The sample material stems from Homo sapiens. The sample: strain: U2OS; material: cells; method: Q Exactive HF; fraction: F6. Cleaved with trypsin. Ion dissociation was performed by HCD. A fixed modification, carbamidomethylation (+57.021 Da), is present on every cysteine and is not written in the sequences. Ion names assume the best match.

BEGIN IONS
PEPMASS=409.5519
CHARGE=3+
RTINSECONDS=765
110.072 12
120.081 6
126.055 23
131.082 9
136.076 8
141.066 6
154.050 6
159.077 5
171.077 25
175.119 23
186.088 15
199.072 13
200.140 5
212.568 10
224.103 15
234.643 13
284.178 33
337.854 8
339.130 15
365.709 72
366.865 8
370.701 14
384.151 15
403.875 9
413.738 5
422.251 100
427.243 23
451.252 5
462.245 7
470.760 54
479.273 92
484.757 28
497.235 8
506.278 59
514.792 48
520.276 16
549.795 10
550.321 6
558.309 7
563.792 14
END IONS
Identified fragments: [(175.119, "y_1 +R"), (234.643, "y_3^2+ +HR"), (284.178, "y_4^2+ +V"), (365.709, "y_5^2+ +Y"), (422.251, "y_6^2+ +L"), (479.273, "y_7^2+ +N"), (514.792, "y_8^2+ +A"), (558.309, "y_9^2+ +S"), (199.072, "b_2 +(-17.03)-QS"), (384.151, "b_4 +AN"), (497.235, "b_5 +L"), (451.252, "y_3-NH3"), (550.321, "y_4-NH3"), (413.738, "y_6-NH3^2+"), (470.760, "y_7-NH3^2+"), (506.278, "y_8-NH3^2+"), (549.795, "y_9-NH3^2+"), (171.077, "a_2"), (403.875, "parent-NH3^3+"), (131.082, "internal SA-CO"), (141.066, "internal SA-H2O"), (159.077, "internal SA"), (186.088, "internal AN"), (110.072, "imm(H)"), (136.076, "imm(Y)")]
Call: (-17.03)-QSANLYVHRR
Match probability: 0.99
Mods: cyclisation to pyroglutamate on the N-terminus
Molecular formula: C53H83N19O15
Theoretical neutral mass: 1225.6316 Da
Error: +1.8 ppm
Bonds covered: 8 of 9
From protein: Zinc finger protein 721 (ZNF721, Q8TF20)
Precursor neutral mass: 1225.634 Da